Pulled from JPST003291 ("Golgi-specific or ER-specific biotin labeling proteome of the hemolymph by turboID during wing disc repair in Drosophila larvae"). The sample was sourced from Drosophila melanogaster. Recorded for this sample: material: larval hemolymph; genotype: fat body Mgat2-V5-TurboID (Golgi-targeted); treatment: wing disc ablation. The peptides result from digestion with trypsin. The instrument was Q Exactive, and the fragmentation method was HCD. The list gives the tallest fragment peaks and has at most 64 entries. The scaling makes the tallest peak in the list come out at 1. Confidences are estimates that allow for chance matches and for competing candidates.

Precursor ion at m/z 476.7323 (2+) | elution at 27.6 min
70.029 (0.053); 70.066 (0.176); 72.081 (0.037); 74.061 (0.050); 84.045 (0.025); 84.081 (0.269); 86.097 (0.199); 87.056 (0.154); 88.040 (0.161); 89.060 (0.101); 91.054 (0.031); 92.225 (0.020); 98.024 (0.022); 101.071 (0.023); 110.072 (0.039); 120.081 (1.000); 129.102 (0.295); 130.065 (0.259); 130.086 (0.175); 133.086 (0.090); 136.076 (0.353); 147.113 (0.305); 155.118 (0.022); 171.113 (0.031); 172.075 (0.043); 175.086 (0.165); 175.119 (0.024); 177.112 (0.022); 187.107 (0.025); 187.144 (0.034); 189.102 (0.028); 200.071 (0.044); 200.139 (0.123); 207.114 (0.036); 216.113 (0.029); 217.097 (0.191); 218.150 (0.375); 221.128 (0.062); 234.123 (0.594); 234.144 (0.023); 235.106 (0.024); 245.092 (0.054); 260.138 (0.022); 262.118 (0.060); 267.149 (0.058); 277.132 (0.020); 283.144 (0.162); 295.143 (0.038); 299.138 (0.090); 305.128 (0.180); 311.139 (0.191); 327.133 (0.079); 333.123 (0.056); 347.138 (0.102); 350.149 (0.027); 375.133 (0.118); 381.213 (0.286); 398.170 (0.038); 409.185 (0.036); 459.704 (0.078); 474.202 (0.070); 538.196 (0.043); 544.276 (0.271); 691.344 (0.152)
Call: NFFYYAK
Estimated confidence: very high, 98%
Could also be: nothing close
Mods: none; Formula: C49H61N9O11; Theoretical neutral mass: 951.4491 Da; Error: +1.0 ppm; Intensity explained: 66%; Bonds covered: 5 of 6; Neutral mass: 951.450 Da; Peptide ends: one end was not made by the enzyme; Residues the ladder does not order: N1-F2
Matched peaks:
84.081: immonium K-NH3
87.056: a1+
120.081: immonium F
129.102: y1-H2O+
130.086: y1-NH3+
136.076: immonium Y
147.113: y1+
200.139: y2-H2O+
207.114: int. YA-CO
218.150: y2+
234.123: a2+
235.106: int. YA
245.092: b2-NH3+
262.118: b2+
267.149: int. FF-CO
283.144: int. FY-CO
295.143: int. FF
299.138: int. YY-CO
311.139: int. FY
327.133: int. YY
381.213: y3+
398.170: int. YYA
409.185: b3+
474.202: int. FYY
544.276: y4+
691.344: y5+